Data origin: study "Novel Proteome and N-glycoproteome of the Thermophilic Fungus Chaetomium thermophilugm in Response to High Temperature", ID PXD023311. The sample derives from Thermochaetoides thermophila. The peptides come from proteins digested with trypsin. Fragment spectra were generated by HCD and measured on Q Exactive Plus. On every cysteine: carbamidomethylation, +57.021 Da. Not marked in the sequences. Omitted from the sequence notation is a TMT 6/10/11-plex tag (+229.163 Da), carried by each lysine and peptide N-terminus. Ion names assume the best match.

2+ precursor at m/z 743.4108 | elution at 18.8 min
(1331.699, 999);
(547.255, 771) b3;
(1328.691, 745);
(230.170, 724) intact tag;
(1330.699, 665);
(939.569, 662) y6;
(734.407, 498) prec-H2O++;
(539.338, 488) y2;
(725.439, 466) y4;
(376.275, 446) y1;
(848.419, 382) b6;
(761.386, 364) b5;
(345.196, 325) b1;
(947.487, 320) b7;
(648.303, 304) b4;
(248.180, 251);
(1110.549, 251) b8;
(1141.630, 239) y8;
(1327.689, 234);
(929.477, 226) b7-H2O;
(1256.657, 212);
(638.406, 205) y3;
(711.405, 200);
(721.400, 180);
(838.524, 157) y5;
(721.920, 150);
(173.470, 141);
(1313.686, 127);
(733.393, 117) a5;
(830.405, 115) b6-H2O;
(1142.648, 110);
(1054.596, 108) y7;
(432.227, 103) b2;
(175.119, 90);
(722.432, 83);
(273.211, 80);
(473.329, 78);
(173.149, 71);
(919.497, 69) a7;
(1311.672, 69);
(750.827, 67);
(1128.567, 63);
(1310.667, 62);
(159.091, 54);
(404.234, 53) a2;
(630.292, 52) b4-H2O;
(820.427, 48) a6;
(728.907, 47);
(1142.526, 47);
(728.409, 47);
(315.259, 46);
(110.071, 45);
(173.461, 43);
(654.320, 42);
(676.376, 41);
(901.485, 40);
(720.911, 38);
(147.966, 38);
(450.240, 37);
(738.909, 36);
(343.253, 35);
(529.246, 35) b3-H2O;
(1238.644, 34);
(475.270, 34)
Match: DSDTLSVYK
Reliability: 99%
Modifications: only the fixed ones
Molecular formula: C60[13C]8H110N12[15N]2O22
Matched intensity: 58%
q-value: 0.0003
Source protein: Ubiquitin-like protein (CTHT_0058630, G0SCW7)
Organism: Chaetomium thermophilum
Neutral mass: 1484.807 Da
Residues whose order the peaks leave open: none